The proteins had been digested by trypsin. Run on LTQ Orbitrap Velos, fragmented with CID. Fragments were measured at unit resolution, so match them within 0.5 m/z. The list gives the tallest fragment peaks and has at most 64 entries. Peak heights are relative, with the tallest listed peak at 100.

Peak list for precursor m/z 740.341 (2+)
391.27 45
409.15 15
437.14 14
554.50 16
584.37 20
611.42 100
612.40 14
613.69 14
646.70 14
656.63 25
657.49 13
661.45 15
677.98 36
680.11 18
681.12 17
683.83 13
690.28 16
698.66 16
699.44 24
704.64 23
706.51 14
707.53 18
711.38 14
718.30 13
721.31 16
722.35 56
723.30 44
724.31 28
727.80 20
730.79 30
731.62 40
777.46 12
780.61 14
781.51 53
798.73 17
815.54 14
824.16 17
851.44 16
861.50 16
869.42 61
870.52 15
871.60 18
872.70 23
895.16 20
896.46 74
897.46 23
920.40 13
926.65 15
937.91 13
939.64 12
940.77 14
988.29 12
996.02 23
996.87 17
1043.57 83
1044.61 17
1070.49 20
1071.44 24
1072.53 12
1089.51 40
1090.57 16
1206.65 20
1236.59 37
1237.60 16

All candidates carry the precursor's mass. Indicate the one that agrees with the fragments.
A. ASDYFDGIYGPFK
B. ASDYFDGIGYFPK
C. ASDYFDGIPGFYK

Candidate B. The b and y ions that match come to 14 for A, 17 for B and 13 for C.

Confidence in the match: high, 99%
Fragment annotation: 391.27 -> y3; 554.50 -> y4; 611.42 -> y5; 781.51 -> y7; 896.46 -> y8; 1043.57 -> y9; 1206.65 -> y10; 661.45 -> y11(2+); 437.14 -> b4; 584.37 -> b5; 699.44 -> b6; 869.42 -> b8; 1089.51 -> b10; 1236.59 -> b11; 851.44 -> b8-H2O; 1071.44 -> b10-H2O; 409.15 -> a4; 731.62 -> precursor-H2O(2+); 612.40 -> y5 isotope; 870.52 -> b8 isotope; 897.46 -> y8 isotope; 1044.61 -> y9 isotope; 1072.53 -> b10-H2O isotope; 1090.57 -> b10 isotope; 1237.60 -> b11 isotope